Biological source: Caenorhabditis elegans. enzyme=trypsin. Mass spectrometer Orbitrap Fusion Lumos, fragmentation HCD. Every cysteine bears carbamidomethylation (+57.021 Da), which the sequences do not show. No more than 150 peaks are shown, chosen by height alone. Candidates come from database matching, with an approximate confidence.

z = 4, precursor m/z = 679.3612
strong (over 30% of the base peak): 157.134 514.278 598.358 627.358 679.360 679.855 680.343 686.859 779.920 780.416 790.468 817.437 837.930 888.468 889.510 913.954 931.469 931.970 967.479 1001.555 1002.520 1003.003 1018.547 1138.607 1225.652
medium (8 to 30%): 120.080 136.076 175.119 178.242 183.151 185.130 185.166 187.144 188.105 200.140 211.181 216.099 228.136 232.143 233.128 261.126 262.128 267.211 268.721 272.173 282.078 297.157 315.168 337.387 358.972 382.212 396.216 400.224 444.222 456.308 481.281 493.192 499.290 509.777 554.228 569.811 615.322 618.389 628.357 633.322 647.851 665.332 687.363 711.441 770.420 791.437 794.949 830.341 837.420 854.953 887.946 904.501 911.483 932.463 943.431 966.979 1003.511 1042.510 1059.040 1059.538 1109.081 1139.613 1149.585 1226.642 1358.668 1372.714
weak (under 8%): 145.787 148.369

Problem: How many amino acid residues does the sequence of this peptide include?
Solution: Peptide length = 25 residues.

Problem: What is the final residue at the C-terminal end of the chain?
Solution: It is arginine (R).

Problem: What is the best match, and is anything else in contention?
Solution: AINTVVLAASTDSVFSHLAW(kyn)INQPR
Conf.: good

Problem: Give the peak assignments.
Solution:
mz,ion
888.468,y7+
679.360,p++++
931.970,y16++ M+1
1002.520,y18++
157.134,a2+
931.469,y16++
627.358,y5+
514.278,y4+
817.437,y6+
1225.652,y10+
780.416,y13++ M+1
598.358,b6+
779.920,y13++
1001.555,y8+
967.479,y17++ M+1
1138.607,y9+
686.859,y11++
887.946,y15++
272.173,y2+
1372.714,y11+
1059.538,y19++ M+1
185.130,b2+
315.168,internal-NTV
382.212,b4-H2O+
481.281,b5-H2O+
1149.585,b22-NH3++
837.420,y14++
569.811,y9++
966.979,y17++
1059.040,y19++
228.136,internal-IN
499.290,b5+
297.157,internal-NTV-H2O
628.357,y5+ M+1
687.363,y11++ M+1
400.224,b4+
1139.613,y9+ M+1
216.099,internal-NT
200.140,internal-IN-CO
711.441,b7+
175.119,y1+
188.105,internal-NT-CO
120.080,immonium F

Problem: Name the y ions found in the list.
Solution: y1, y2, y4, y5, y6, y7, y8, y9, y10, y11, y13, y14, y15, y16, y17, y18 and y19.

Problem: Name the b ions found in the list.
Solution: b2, b4, b5, b6 and b7.

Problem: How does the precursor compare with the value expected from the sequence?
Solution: theoretical_mz=679.3620; error=-1.1 ppm.